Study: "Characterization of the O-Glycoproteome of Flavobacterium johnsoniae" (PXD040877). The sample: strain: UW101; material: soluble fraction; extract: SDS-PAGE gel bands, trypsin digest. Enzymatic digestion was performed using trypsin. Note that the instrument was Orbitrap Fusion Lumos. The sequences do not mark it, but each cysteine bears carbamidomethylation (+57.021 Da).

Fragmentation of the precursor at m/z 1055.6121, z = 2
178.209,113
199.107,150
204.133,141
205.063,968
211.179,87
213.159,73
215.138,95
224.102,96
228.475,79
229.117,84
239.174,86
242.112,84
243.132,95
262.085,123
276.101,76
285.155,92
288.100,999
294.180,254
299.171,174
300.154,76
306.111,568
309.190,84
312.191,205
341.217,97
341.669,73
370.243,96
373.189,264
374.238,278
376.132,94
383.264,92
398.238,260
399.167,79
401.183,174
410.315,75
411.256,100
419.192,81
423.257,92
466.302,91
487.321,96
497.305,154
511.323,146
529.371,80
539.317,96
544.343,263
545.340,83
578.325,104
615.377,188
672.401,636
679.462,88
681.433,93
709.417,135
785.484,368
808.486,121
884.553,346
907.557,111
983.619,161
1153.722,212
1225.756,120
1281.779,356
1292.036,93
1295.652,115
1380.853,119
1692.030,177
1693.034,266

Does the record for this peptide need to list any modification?
Yes. Modification list: oxidation on M1.

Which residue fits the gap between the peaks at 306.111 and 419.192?
Gap 113.081: leucine or isoleucine (L/I), residue mass 113.084.

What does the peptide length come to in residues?
The peptide is 23 residues long.

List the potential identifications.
{"M[+15.9949]GTIPTLVGAGLVVIGAGLGLGK": 0.99}

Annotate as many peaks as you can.
204.13 y2; 374.24 y4; 487.32 y5; 544.34 y6; 615.38 y7; 672.40 y8; 785.48 y9; 884.55 y10; 983.62 y11; 1153.72 y13; 1281.78 y15; 1380.85 y16; 1692.03 y19; 205.06 b2; 306.11 b3; 419.19 b4; 242.11 b3-CH4SO; 288.10 b3-H2O; 401.18 b4-H2O; 199.11 int. PT; 213.16 int. LV; 215.14 int. TI; 285.16 int. VGAG; 294.18 int. TIP-H2O; 299.17 int. GAGL; 312.19 int. TIP; 341.22 int. LVGA; 411.26 int. PTLV; 539.32 int. PTLVGA; 1693.03 y19 M+1

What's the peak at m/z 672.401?
The identity of the m/z 672.401 peak is y8: the last 8 residues (GAGLGLGK), charge 1+.